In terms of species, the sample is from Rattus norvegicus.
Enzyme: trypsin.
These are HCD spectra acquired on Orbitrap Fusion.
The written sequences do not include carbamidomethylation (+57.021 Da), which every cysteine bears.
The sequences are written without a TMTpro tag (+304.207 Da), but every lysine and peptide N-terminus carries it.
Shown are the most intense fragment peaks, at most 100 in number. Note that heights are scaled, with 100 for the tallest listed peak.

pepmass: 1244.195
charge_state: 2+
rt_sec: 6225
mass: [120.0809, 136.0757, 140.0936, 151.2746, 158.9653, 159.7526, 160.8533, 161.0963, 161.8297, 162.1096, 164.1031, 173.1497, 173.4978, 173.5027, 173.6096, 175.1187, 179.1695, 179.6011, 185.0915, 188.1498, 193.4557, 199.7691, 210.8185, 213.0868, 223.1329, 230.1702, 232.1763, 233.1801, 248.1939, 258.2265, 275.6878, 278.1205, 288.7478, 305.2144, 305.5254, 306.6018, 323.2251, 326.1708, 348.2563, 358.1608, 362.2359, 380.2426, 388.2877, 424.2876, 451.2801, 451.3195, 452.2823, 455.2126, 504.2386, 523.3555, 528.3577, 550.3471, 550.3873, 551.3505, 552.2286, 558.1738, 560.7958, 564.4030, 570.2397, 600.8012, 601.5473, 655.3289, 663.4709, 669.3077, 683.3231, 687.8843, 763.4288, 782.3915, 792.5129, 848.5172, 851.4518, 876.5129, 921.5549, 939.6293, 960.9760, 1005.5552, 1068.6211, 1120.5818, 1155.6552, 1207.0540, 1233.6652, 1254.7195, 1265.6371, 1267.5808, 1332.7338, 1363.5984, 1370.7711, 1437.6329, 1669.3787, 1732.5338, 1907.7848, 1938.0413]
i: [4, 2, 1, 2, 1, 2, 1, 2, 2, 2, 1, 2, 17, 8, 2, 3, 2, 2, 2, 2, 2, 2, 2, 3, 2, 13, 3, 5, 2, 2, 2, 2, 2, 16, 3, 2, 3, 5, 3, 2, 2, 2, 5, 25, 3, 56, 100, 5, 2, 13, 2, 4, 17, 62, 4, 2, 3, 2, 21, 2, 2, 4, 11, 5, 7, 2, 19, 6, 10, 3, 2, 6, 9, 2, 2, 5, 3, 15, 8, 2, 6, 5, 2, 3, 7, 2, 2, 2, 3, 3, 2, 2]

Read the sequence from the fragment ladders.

The precursor's neutral mass is 2486.375 Da, given m/z 1244.195 and charge 2+.

For the y series, read from the C-terminus and start from water plus a proton (19.018):
y1 451.3195: +432.3017 = K(+304.21)
y2 550.3873: +99.0678 = V
y3 663.4709: +113.0836 = L/I
y4 792.5129: +129.0420 = E
y5 921.5549: +129.0420 = E
y6 1068.6211: +147.0662 = F
y7 1155.6552: +87.0341 = S
y8 1254.7195: +99.0643 = V
End of the y ladder to MH+: 1232.66 = a gap of unknown composition

Stepping through the b ions from the N-terminus, beginning from a proton (1.007):
b1 452.2823: +451.2750 = F with the terminal +304.21
b2 551.3505: +99.0682 = V
b4 763.4288: +212.0783 = a gap that could be D + P
b5 876.5129: +113.0841 = L/I
b6 1005.5552: +129.0423 = E
b7 1120.5818: +115.0266 = D
b8 1233.6652: +113.0834 = L/I
b9 1332.7338: +99.0686 = V

The steps fix FV(212.0783 Da)LEDLVSFEELVK, where a mass stands for residues that they leave open. Read L as L or I.

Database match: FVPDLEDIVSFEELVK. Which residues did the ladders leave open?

212.0783 Da is PD, whose residues add up to 212.080.
The whole peptide comes to 2486.381 Da, against 2486.375 measured.

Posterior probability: 0.99
Marked peaks:
y1+	451.32
y2+	550.39
y3+	663.47
y4+	792.51
y5+	921.55
y6+	1068.62
y7+	1155.66
y8+	1254.72
b1+	452.28
b2+	551.35
b4+	763.43
b5+	876.51
b6+	1005.56
b7+	1120.58
b8+	1233.67
b9+	1332.73
a1+	424.29
a2+	523.36
a5+	848.52
internal-PD-CO	185.09
internal-PD	213.09
internal-PDL	326.17
internal-DLE	358.16
internal-PDLE	455.21
internal-PDLED	570.24
internal-PDLEDI	683.32
Imm-F	120.08
tag ion	305.21